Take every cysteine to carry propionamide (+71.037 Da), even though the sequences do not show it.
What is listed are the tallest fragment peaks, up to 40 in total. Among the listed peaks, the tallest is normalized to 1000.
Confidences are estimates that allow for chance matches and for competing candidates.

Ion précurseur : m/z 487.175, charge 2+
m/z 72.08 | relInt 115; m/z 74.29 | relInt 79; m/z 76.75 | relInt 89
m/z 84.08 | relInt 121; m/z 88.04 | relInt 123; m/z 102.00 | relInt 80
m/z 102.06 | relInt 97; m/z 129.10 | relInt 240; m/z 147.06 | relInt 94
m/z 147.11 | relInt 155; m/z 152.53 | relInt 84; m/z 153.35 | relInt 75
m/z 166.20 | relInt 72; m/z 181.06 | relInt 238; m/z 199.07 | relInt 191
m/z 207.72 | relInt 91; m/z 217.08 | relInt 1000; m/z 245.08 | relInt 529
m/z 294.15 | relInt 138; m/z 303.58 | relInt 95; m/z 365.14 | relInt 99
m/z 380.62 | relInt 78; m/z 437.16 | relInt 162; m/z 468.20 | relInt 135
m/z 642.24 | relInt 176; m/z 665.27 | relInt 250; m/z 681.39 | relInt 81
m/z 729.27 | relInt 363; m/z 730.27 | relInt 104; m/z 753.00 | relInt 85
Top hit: DESCCM(ox)K, 0.99
Elemental formula: C35H60N10O16S3; Calculated mass: 972.3351 Da; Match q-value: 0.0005; Protein's organism: Bos taurus; Order not fixed by the main ion series: D1-E2
Peak identities: 84.08 (imm(K-NH3)), 88.04 (a1+), 102.06 (imm(E)), 129.10 (y1-H2O+), 147.11 (y1+), 217.08 (a2+), 245.08 (b2+), 294.15 (y2+), 365.14 (y5++), 468.20 (y3+), 642.24 (y4+), 729.27 (y5+)

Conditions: The sample material stems from Bos taurus. Sample conditions: strain: German Holstein; material: kidney cortex and medulla; medium: total mixed ration, 15% crude protein. The digest was prepared with trypsin. The data come from Q Exactive HF.